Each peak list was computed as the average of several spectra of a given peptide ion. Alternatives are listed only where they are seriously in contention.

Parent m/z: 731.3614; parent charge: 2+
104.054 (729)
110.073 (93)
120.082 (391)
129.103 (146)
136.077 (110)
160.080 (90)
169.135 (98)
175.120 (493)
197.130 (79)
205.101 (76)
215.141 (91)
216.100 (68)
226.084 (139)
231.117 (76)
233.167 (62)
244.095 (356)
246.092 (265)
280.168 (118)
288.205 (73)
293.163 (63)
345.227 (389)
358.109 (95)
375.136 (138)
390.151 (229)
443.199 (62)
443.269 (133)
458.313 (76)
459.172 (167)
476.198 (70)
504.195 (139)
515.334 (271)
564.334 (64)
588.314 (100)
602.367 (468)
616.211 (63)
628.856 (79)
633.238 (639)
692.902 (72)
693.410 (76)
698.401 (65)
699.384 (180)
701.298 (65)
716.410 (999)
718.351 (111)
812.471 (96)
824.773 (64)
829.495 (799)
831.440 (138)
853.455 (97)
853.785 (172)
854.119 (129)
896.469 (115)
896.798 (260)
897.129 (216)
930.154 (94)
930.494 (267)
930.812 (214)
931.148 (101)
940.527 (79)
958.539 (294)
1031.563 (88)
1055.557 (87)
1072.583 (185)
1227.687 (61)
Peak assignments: 175.120 (y1 +R), 288.205 (y2 +L), 345.227 (y3 +G), 458.313 (y4 +L), 515.334 (y5 +G), 602.367 (y6 +S), 716.410 (y7 +N), 829.495 (y8 +L), 958.539 (y9 +E), 1072.583 (y10 +N), 390.151 (b3 +Q(pyro)FM), 504.195 (b4 +N), 633.238 (b5 +E), 698.401 (y7-H2O), 699.384 (y7-NH3), 812.471 (y8-NH3), 940.527 (y9-H2O), 1055.557 (y10-NH3), 616.211 (b5-NH3), 231.117 (a2), 476.198 (a4), 216.100 (internal NE-CO), 226.084 (internal NE-H2O), 244.095 (internal NE), 246.092 (internal MN), 375.136 (internal MNE), 104.054 (imm. M), 120.082 (imm. F)
ID: Q(pyro)FMNELNSGLGLR
Estimated probability: 99%
Alternatives: -
Calculated monoisotopic mass: 1460.7082 Da
Explained intensity: 66%
Order not shown by the fragments: Q1-M3

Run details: Sample: Escherichia coli. Fragmented by HCD.